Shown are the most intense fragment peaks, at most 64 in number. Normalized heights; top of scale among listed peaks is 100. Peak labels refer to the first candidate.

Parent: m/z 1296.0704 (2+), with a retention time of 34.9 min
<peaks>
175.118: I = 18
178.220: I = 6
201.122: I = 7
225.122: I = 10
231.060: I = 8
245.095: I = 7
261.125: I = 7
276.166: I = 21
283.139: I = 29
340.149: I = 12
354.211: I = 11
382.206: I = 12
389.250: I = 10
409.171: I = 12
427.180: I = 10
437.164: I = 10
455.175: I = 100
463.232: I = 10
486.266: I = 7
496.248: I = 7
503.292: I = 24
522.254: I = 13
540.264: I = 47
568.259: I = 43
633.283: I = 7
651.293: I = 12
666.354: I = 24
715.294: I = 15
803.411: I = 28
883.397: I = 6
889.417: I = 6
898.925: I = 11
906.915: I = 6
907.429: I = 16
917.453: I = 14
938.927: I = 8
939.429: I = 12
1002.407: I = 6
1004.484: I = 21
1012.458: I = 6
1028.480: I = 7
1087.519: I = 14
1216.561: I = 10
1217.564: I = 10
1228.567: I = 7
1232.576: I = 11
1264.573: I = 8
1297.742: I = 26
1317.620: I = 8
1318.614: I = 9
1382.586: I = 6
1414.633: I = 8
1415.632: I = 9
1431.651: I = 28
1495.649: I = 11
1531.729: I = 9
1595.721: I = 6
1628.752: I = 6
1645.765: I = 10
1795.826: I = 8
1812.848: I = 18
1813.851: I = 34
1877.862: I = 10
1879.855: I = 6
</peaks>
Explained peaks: 455.175 [b4], 540.264 [a5], 568.259 [b5], 1813.851 [y16-64 isotope], 283.139 [internal PAN], 1431.651 [y12-64], 803.411 [y6], 503.292 [y4], 666.354 [y5], 276.166 [y2], 1004.484 [y8], 1812.848 [y16-64], 175.118 [y1], 715.294 [b6], 1087.519 [y9-64], 917.453 [y7], 939.429 [y16^2+ isotope], 340.149 [b3], 382.206 [internal PANV], 651.293 [b6-64], 1495.649 [y12], 1217.564 [y10-64 isotope], 389.250 [y3], 225.122 [b2], 437.164 [b4-18], 1216.561 [y10-64], 427.180 [a4], 1318.614 [y11-64 isotope], 938.927 [y16^2+], 1317.620 [y11-64], 231.060 [internal DD], 486.266 [y4-17], 245.095 [internal M[Oxidation]P], 496.248 [internal PANVN], 261.125 [internal IM[Oxidation]]
Candidate peptides:
  [Gln->pyro-Glu]-QLDDIM[Oxidation]PANVNTEM[Oxidation]SNHYNITR 0.99
PTMs: cyclisation to pyroglutamate on the N-terminus, oxidation on M6 and oxidation on M14 | Chemical formula: C107H167N31O40S2 | Theoretical neutral mass: 2590.1428 Da | Bonds covered: 14 of 21 | From protein: Alanine dehydrogenase (Fjoh_0022, A5FP13) | Protein positions: 206-227 | Measured neutral mass: 2590.126 Da

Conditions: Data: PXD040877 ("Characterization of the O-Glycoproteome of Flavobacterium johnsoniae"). Sampled organism(s): Flavobacterium johnsoniae UW101. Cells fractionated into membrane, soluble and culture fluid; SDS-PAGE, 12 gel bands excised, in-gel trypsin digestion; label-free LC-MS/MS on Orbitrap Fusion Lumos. The protease used was trypsin. Instrument | Orbitrap Fusion Lumos.